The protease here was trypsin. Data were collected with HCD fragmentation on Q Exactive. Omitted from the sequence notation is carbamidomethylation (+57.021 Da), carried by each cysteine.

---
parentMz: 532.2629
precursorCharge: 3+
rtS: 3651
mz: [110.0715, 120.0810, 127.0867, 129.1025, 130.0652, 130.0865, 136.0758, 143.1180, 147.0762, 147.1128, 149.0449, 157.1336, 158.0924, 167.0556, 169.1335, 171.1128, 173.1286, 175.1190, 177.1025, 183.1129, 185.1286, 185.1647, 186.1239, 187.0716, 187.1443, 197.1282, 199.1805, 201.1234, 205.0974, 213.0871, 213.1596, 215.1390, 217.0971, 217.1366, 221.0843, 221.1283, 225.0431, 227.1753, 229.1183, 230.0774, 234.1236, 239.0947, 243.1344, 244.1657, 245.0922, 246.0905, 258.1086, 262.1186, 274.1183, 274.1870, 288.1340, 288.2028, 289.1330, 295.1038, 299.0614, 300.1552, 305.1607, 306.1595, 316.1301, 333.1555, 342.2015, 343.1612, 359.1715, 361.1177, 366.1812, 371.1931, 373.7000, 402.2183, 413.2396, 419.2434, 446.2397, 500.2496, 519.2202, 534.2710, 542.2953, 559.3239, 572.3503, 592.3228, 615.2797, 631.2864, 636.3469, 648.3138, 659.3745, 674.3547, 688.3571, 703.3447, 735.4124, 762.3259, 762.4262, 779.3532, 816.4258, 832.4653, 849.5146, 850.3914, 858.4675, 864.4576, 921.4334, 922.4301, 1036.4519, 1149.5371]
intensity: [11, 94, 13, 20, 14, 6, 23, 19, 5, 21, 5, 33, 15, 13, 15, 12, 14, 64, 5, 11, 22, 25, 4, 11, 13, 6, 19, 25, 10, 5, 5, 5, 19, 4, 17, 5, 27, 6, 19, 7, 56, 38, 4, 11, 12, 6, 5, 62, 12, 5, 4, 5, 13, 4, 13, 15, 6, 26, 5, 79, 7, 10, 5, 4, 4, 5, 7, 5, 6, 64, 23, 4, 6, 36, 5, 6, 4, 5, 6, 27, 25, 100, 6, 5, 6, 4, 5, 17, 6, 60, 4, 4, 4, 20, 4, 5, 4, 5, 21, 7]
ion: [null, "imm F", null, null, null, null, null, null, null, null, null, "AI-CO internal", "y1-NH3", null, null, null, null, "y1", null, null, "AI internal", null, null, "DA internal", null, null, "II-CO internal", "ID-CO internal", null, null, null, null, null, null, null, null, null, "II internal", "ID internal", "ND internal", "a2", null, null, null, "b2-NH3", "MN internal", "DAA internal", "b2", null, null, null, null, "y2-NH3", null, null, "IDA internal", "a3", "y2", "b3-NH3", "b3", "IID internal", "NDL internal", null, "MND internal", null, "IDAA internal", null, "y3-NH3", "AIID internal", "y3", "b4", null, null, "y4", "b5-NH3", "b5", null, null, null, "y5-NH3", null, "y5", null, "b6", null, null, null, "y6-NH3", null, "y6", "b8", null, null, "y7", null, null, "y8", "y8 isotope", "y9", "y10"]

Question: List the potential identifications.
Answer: NFAIIDAAMNDLMR
How sure: 99%

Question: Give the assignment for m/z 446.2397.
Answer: m/z 446.2397, ion b4, the first 4 residues (NFAI), charge 1+.